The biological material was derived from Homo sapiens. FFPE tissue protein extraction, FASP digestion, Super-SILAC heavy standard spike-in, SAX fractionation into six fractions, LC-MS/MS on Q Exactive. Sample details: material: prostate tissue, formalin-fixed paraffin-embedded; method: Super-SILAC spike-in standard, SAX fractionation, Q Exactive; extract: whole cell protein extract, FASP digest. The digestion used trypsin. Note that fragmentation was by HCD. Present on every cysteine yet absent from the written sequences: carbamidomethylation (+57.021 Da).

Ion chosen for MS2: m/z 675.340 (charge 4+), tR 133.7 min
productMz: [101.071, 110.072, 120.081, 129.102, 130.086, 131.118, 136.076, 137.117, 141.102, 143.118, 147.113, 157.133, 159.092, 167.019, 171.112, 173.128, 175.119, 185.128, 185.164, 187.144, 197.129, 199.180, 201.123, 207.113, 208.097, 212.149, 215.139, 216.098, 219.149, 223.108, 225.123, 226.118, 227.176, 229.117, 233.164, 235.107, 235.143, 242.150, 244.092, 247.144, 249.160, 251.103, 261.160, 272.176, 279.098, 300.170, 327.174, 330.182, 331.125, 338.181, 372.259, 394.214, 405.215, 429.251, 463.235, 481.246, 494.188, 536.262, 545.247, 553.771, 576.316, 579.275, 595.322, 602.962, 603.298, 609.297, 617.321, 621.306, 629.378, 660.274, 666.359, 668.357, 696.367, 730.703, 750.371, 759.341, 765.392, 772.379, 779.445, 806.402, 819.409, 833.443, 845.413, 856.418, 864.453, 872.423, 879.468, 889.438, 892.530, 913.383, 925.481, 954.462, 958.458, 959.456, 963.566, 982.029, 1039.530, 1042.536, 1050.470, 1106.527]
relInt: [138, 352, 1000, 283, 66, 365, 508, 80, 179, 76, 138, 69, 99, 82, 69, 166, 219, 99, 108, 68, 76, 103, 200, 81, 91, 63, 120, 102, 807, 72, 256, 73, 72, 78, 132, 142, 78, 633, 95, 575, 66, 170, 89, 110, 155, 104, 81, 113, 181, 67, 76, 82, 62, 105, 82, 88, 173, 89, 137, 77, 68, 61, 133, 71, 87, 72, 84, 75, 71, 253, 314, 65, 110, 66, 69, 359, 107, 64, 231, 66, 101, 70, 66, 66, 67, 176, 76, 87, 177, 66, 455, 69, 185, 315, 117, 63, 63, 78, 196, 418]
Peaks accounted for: y(1) +R 175.119, y(5) 595.322, y(6) +A 666.359, y(7) +I 779.445, y(8) +L 892.530, y(9) +A 963.566, y(15)²⁺ 833.443, y(17)²⁺ +PS 925.481, y(17)³⁺ 617.321, y(18)²⁺ +I 982.029, y(19)²⁺ +D 1039.530, y(21)³⁺ +SQ(deam) 765.392, b(2) +LQ 242.150, b(3) +Y 405.215, b(15)³⁺ 579.275, b(2)-NH3 225.123, int. SHL 338.181, int. PSHLAD 621.306, imm Q 101.071, imm H 110.072, imm Y 136.076
Match: LQYSQ(deam)DIPSHLADEHALIASYVAR
Certainty: more likely than not
Also possible: LQYSQDIPSHLADEHALIASYVAR via the M+1 peak (less likely)
Deamidation and a 13C precursor both add about 1 Da.
Source protein: Dystrobrevin beta (DTNB, O60941) | Protein's organism: Homo sapiens | Measured neutral mass: 2697.331 Da